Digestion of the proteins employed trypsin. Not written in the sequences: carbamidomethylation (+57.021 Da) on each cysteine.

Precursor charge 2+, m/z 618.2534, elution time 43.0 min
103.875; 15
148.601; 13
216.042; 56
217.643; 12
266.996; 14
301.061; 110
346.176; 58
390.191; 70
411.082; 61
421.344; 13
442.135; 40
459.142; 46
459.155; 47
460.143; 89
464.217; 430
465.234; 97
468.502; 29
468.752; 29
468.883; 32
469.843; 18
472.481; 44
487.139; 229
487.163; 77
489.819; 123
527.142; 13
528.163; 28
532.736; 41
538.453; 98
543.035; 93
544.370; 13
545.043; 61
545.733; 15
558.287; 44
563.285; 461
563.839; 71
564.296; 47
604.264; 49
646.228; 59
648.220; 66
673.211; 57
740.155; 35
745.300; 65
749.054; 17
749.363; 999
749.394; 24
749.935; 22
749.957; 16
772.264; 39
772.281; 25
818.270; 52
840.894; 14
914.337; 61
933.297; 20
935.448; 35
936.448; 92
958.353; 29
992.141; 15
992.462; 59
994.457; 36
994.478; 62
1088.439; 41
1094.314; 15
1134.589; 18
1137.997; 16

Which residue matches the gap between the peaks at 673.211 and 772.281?
Observed 99.070, residue mass 99.068, matched to valine (V).

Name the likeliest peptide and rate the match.
Y[Phospho]GWWVGEMK (confidence 0.99)

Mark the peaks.
ion	m/z
y6	749.363
y5	563.285
y4	464.217
b3	487.139
b2	301.061
y8	992.462
b4	673.211
a1	216.042
a3	459.142
y7	935.448
b7	958.353
b5	772.281

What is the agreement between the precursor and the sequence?
The computed m/z is 618.2514; the error is therefore +3.2 ppm.

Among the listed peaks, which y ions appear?
y4, y5, y6, y7 and y8.

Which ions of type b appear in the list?
b2, b3, b4, b5 and b7.